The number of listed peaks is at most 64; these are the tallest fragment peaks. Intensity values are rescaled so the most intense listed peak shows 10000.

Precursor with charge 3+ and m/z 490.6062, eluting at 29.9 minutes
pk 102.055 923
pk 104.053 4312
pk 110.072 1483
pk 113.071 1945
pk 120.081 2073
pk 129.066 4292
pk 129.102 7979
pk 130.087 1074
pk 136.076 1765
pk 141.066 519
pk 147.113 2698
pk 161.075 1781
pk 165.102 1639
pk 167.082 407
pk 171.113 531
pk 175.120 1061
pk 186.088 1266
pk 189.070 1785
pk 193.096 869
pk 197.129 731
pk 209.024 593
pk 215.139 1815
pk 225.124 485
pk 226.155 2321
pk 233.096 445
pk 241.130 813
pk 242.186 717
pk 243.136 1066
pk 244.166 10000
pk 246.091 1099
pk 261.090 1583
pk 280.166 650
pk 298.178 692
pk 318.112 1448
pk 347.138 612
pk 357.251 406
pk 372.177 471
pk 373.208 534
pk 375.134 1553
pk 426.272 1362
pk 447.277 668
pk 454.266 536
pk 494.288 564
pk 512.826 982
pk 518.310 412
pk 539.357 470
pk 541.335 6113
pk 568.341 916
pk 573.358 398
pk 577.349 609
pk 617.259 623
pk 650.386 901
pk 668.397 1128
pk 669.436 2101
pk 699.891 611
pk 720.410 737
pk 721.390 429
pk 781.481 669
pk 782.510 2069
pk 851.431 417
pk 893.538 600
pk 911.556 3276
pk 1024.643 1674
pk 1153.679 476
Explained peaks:
m/z 102.06: imm E
m/z 104.05: imm M
m/z 129.07: b2
m/z 129.10: y1-H2O
m/z 130.09: y1-NH3
m/z 147.11: y1
m/z 161.08: int GM-CO
m/z 186.09: b3
m/z 189.07: int GM
m/z 215.14: int EI-CO
m/z 225.12: int EI-H2O
m/z 226.16: y2-H2O
m/z 233.10: int ME-CO
m/z 242.19: int LK
m/z 243.14: int EI
m/z 244.17: y2
m/z 246.09: int GGM
m/z 261.09: int ME
m/z 280.17: int PSL-H2O
m/z 298.18: int PSL
m/z 318.11: int GME
m/z 357.25: y3
m/z 372.18: int EIE
m/z 375.13: int GGME
m/z 426.27: y4-H2O
m/z 447.28: y8-H2O++
m/z 512.83: y9++
m/z 541.34: y5
m/z 568.34: y10-H2O++
m/z 577.35: y10++
m/z 669.44: y6
m/z 699.89: y13++
m/z 782.51: y7
m/z 893.54: y8-H2O
m/z 911.56: y8
m/z 1024.64: y9
m/z 1153.68: y10
Top candidate: AGGMEIELKPSLPK (prob. 99%)
Modifications: none
Intensity explained: 76%
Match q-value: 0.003

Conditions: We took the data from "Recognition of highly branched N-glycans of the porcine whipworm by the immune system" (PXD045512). Sample: Trichuris suis. The sample was digested using trypsin. Acquired on Q Exactive.